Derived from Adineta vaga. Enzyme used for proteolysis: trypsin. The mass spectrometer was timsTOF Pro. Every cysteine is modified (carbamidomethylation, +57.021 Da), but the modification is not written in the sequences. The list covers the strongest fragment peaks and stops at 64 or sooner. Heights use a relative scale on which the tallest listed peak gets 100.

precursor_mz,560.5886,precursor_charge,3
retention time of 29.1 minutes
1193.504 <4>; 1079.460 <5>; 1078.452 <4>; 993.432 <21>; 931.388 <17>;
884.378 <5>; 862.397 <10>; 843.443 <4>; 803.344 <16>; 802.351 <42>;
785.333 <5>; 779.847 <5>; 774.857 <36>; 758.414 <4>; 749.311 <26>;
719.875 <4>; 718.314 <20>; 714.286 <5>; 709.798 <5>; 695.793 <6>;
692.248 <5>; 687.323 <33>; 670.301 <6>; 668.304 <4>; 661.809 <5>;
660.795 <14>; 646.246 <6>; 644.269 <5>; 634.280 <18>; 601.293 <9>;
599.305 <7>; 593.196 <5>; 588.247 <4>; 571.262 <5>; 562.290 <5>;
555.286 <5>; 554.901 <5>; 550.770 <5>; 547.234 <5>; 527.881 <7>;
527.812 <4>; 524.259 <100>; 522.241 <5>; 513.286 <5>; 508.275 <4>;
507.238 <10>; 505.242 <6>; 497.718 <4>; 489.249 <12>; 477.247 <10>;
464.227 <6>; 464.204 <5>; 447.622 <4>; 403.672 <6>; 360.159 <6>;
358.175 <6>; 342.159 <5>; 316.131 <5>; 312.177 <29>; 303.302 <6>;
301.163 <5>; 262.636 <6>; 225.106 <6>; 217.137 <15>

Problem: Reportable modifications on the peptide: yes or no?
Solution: No, there is none to report.

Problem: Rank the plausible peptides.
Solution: MIDKNFEDYPDHR, very high

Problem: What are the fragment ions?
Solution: y2 = 312.177; y4 = 524.259; y4 2+ = 262.636; y5 = 687.323; y6 = 802.351; y7 = 931.388; y8 = 1078.452; y10 2+ = 660.795; y11 2+ = 718.314; y12 2+ = 774.857; b3 = 360.159; b8 = 993.432; y4-NH3 = 507.238; y5-NH3 = 670.301; y6-NH3 = 785.333; y9-NH3 2+ = 588.247; y11-NH3 2+ = 709.798; a2 = 217.137; int(DKNF) = 505.242; y8 isotope = 1079.460

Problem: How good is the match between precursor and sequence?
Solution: That is an error of +1.8 ppm, since the calculated m/z is 560.5876.

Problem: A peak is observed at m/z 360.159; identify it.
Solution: What appears at m/z 360.159 is b3, namely the first 3 residues (MID), charge 1+.

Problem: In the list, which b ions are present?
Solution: b3 and b8.